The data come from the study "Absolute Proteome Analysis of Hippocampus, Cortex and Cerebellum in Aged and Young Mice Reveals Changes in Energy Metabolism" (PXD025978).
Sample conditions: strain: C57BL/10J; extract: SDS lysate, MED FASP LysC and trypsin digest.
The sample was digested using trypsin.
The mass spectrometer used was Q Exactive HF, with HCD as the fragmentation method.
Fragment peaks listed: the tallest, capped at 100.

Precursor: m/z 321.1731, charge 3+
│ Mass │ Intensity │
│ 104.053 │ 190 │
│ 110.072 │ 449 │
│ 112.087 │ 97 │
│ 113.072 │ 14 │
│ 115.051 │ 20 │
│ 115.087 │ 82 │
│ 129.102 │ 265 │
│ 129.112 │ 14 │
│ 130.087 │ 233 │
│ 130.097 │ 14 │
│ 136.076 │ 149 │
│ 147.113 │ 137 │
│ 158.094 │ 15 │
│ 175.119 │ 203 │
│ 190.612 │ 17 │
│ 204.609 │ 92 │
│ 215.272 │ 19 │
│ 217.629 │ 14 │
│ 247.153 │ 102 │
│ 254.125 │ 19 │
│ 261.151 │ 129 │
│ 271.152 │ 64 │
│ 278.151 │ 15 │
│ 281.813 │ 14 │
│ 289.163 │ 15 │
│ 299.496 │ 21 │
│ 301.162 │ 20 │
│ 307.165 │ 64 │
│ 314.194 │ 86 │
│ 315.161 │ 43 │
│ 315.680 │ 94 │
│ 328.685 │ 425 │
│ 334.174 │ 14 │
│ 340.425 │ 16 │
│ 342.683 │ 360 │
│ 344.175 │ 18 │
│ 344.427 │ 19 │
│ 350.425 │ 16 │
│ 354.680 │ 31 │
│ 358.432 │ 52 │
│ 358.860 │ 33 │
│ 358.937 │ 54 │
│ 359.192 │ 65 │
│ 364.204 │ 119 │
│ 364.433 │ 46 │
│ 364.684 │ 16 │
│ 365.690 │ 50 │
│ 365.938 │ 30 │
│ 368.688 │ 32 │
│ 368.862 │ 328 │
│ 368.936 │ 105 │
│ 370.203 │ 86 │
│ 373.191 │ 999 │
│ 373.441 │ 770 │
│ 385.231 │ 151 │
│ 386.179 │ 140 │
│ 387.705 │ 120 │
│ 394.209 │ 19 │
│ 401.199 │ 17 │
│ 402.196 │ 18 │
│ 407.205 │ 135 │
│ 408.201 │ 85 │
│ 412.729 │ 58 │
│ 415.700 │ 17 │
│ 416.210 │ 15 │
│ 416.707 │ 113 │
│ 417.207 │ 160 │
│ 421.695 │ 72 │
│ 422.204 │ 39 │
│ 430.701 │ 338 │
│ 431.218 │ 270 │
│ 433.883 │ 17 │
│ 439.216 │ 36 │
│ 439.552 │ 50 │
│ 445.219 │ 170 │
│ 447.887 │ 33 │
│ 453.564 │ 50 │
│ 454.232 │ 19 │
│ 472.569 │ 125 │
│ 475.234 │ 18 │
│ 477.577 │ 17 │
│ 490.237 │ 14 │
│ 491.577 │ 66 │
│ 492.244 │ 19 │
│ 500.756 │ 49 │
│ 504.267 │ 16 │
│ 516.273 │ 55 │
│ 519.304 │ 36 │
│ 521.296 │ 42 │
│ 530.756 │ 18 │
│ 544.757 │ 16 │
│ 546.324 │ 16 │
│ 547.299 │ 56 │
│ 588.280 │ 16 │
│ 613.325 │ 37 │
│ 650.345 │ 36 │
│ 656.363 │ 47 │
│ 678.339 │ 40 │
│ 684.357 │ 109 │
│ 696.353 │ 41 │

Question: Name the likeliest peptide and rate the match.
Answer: HNRLYMK (fairly confident, 95%)

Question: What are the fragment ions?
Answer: [(110.072, "H immonium"), (342.683, "b5++"), (129.102, "y1-H2O+"), (130.087, "y1-NH3+"), (104.053, "M immonium"), (136.076, "Y immonium"), (147.113, "y1+"), (261.151, "b4++"), (684.357, "b5+"), (112.087, "R-NH3 immonium"), (204.609, "b3++"), (408.201, "b6++"), (412.729, "y6++"), (547.299, "internal NRLY"), (656.363, "a5+"), (521.296, "b4+"), (504.267, "b4-NH3+"), (278.151, "y2+"), (334.174, "b5-NH3++"), (129.112, "R immonium")]